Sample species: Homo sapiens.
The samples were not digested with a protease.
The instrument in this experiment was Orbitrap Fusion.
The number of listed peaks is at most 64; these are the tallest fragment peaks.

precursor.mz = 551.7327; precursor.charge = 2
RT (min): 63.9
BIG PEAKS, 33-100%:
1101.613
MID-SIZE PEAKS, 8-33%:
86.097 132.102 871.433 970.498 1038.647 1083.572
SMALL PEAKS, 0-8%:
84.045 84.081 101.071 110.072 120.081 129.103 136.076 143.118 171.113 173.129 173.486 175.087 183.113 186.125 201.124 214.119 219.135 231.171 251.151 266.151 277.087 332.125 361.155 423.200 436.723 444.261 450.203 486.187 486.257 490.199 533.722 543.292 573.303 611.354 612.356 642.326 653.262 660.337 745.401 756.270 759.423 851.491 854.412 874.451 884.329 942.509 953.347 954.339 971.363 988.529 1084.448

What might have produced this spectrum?
NVM[Oxidation]EYCQSL
Confidence in the match: very high, 99%

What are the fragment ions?
84.05 imm. E-H2O, 86.10 imm. L/I, 101.07 imm. Q, 132.10 y1, 136.08 imm. Y, 186.13 a2, 201.12 y2-H2O, 214.12 b2, 219.14 y2, 361.16 b3, 450.20 y4, 490.20 b4, 653.26 b5, 756.27 b6, 884.33 b7, 953.35 b8-H2O, 954.34 b8-NH3, 971.36 b8

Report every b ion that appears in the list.
b2, b3, b4, b5, b6, b7 and b8.

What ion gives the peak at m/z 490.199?
m/z: 490.199 | Ion: b4 | Description: the first 4 residues (NVME), charge 1+

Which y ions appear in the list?
y1, y2 and y4.

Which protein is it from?
Nuclear pore complex protein Nup205 (NUP205, Q92621), residues 1759 to 1767.